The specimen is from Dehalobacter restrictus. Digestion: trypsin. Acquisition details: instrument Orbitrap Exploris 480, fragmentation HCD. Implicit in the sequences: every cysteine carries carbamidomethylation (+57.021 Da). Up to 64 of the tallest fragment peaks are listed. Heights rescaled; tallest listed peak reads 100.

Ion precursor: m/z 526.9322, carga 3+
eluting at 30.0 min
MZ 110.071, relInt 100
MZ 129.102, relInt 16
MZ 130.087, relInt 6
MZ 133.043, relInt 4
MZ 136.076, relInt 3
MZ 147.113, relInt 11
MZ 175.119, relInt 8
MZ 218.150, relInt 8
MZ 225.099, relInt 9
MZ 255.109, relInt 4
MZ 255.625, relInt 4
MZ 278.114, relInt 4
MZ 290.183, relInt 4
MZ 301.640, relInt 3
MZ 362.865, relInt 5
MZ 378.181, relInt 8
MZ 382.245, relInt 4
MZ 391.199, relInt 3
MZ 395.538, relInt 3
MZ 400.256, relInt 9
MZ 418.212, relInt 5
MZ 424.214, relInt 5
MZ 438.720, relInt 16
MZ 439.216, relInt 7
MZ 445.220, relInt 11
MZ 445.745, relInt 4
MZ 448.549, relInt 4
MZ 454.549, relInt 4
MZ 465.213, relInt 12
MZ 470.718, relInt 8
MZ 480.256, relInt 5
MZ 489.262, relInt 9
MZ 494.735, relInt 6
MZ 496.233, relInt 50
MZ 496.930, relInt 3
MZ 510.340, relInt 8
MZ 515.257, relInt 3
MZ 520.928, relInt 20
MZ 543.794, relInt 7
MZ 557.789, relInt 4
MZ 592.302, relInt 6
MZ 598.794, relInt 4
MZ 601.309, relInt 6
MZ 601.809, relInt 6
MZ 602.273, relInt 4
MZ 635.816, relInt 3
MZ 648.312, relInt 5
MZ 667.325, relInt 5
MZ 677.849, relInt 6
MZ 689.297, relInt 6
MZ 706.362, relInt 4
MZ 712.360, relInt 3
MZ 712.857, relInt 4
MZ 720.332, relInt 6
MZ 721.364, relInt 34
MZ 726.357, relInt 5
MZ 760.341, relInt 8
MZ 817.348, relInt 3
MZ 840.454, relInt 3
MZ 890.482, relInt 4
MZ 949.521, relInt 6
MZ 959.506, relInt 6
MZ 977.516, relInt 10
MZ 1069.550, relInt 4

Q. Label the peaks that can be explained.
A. 147.113 = y1 +K; 218.150 = y2 +A; 378.181 = y3 +C; 465.213 = y4 +S; 602.273 = y5 +H; 301.640 = y5++; 689.297 = y6 +S; 760.341 = y7 +A; 1069.550 = y10 +PVI; 677.849 = y12++ +ER; 721.364 = y13++ +S; 225.099 = b2 +HS; 255.625 = b4++ +ER; 706.362 = b6 +PV; 890.482 = b8 +IA; 445.745 = b8++; 977.516 = b9 +S; 489.262 = b9++; 557.789 = b10++ +H; 601.309 = b11++ +S; 129.102 = y1-H2O; 130.087 = y1-NH3; 712.360 = y13-H2O++; 712.857 = y13-NH3++; 959.506 = b9-H2O; 480.256 = b9-H2O++; 592.302 = b11-H2O++; 949.521 = a9; 520.928 = precursor-H2O+++; 110.071 = immonium H; 133.043 = immonium C(cam); 601.809 = b11++ M+1

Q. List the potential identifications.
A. HSERPVIASHSCAK (99%)

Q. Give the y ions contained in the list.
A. y1, y2, y3, y4, y5, y6, y7, y10, y12 and y13.

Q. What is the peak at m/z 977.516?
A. The peak at m/z 977.516 is assigned to b9, which represents the first 9 residues (HSERPVIAS), charge 1+.